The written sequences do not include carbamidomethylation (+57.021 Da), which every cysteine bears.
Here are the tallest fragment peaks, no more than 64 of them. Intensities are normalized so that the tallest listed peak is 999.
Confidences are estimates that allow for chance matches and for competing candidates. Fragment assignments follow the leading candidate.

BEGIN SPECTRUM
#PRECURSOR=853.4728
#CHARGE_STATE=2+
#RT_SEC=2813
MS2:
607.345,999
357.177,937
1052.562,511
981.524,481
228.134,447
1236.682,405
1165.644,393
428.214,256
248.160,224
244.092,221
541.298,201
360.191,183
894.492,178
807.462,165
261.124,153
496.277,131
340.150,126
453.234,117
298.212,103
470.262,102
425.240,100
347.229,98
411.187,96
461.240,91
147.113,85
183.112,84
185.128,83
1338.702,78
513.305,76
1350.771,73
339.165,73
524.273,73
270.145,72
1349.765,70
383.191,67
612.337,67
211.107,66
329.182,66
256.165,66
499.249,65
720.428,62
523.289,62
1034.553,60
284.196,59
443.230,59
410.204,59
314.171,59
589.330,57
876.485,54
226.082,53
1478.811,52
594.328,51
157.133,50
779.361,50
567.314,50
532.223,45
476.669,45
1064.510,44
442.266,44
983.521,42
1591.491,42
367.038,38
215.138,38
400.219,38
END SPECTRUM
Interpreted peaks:
ion	m/z
y1	147.113
y2	248.160
y3	347.229
y5	607.345
y6	720.428
y7	807.462
y8	894.492
y9	981.524
y10	1052.562
y11	1165.644
y12	1236.682
y13	1349.765
y14	1478.811
b2	228.134
b3	357.177
b4	470.262
b5	541.298
y5-H2O	589.330
y8-H2O	876.485
y10-H2O	1034.553
b2-NH3	211.107
b3-H2O	339.165
b3-NH3	340.150
b4-NH3	453.234
b5-H2O	523.289
b5-NH3	524.273
a3	329.182
a4	442.266
a5	513.305
internal IA-CO	157.133
internal IA	185.128
internal NE-H2O	226.082
internal NE	244.092
internal ALA	256.165
internal PY	261.124
internal IAL	298.212
internal EIA	314.171
internal PYV	360.191
internal NEIA	428.214
internal SLPY	461.240
y13 13C	1350.771
Possible identities: {"LNEIALASSSLPYVTK": "firm"}
Mods: none | Chemical formula: C77H128N18O25 | Theoretical neutral mass: 1704.9298 Da | Share of listed intensity explained: 84% | Backbone bonds with an ion: 13 of 15 | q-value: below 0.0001 | Precursor neutral mass: 1704.931 Da | Stretches of unproven order: L1-N2, P12-Y13

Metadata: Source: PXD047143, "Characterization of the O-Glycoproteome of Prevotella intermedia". Organism: Prevotella intermedia ATCC 25611 = DSM 20706. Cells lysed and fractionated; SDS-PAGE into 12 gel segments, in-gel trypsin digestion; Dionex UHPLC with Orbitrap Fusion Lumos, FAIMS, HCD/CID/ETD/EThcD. Recorded for this sample: strain: ATCC 25611. Proteolysis was carried out with trypsin. The data come from Orbitrap Fusion Lumos.